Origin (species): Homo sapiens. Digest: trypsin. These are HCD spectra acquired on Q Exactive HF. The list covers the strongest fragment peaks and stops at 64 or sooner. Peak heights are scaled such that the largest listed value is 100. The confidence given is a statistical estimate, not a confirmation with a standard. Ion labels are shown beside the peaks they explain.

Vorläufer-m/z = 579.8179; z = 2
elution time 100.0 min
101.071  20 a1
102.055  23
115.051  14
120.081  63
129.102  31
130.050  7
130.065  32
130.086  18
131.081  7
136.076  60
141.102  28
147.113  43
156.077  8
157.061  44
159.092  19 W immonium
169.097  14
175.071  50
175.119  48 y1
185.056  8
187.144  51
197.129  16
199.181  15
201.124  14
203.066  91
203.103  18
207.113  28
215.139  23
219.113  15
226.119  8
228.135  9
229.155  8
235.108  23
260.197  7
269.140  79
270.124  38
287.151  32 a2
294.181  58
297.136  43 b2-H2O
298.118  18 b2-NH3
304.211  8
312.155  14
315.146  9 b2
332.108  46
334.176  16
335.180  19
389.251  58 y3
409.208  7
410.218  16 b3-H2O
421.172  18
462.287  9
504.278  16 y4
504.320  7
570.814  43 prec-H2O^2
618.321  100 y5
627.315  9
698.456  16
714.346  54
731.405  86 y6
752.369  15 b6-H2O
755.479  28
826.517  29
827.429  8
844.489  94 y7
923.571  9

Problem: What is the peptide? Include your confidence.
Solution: QWLINDTLR
Confidence in the match: secure, 99%